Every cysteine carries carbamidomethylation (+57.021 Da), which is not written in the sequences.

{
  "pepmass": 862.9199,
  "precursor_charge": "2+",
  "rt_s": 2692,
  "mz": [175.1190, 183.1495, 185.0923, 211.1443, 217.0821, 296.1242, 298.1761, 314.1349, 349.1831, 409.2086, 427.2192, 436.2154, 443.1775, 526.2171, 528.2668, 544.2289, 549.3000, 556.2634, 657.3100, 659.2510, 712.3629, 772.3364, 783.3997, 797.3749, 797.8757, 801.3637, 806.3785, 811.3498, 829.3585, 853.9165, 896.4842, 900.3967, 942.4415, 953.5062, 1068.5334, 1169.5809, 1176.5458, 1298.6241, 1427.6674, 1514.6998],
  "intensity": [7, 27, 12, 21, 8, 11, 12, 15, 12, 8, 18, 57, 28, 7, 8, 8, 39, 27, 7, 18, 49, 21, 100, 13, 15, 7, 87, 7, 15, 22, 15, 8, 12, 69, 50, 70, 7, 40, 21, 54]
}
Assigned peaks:
- 175.1190: y1
- 183.1495: a2
- 185.0923: PS internal
- 211.1443: b2
- 217.0821: SE internal
- 296.1242: PSE-H2O internal
- 298.1761: b3
- 314.1349: PSE internal
- 349.1831: y3
- 409.2086: b4-H2O
- 427.2192: b4
- 436.2154: y4
- 443.1775: PSEE internal
- 528.2668: a5
- 544.2289: PSEET internal
- 549.3000: y5
- 556.2634: b5
- 657.3100: b6
- 659.2510: PSEETD internal
- 712.3629: y6
- 772.3364: b7
- 783.3997: y7
- 797.3749: y15-H2O++
- 797.8757: y15-H2O++ M+1
- 801.3637: a8
- 806.3785: y15++
- 811.3498: b8-H2O
- 829.3585: b8
- 853.9165: precursor-H2O++
- 896.4842: y8
- 942.4415: b9
- 953.5062: y9
- 1068.5334: y10
- 1169.5809: y11
- 1176.5458: b11
- 1298.6241: y12
- 1427.6674: y13
- 1514.6998: y14
Top candidate: LPSEETDGIAYISSSR
Match confidence: very high
Modified residues: none | Elemental formula: C73H117N19O29 | Theoretical neutral mass: 1723.8265 Da | Mass error: -0.7 ppm | Bond coverage: 14 of 15 | From protein: Protein kinase C zeta type (PRKCZ, Q05513) | Measured neutral mass: 1723.825 Da | Residues the ladder does not order: none

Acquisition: This one is from Homo sapiens. MS2 fragmentation method: HCD.